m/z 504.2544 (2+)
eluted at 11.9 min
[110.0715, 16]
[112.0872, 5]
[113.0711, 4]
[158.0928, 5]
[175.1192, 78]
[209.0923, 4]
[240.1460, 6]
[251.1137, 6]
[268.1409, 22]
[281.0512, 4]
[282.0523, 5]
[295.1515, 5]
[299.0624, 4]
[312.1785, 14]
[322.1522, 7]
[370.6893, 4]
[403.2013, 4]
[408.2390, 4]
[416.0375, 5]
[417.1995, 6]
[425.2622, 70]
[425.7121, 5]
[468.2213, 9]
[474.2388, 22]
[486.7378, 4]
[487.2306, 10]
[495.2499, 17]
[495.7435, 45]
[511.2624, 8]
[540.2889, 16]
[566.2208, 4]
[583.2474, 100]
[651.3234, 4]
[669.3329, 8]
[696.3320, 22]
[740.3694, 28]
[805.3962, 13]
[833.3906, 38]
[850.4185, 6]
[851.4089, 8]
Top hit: [Gln->pyro-Glu]-QRAEDIHR
Estimated probability: 99%
Chemical formula: C41H66N16O14
Calculated monoisotopic mass: 1006.4944 Da
Intensity explained: 86%
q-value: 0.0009
Protein match: Lipopolysaccharide-responsive and beige-like anchor protein (Lrba, Q9ESE1)
Position in protein: 1910-1917
Species: Mus musculus
Observed mass: 1006.494 Da
Ions assigned:
  110.0715 imm H
  112.0872 imm R-NH3
  158.0928 y1-NH3
  175.1192 y1
  240.1460 a2
  251.1137 b2-NH3
  268.1409 b2
  295.1515 y2-NH3
  312.1785 y2
  322.1522 b3-NH3
  370.6893 y6(2+)
  408.2390 y3-NH3
  417.1995 b7(2+)
  425.2622 y3
  468.2213 b4
  495.2499 precursor-H2O(2+)
  495.7435 precursor-NH3(2+)
  540.2889 y4
  566.2208 b5-NH3
  583.2474 b5
  651.3234 y5-H2O
  669.3329 y5
  696.3320 b6
  740.3694 y6
  805.3962 a7
  833.3906 b7

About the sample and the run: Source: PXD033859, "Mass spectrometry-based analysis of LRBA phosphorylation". Organism(s): Mus musculus. Recorded for this sample: strain: HEK293T; extract: trypsin digest. Peptides were produced with trypsin as the protease. Acquisition instrument: Orbitrap Fusion Lumos.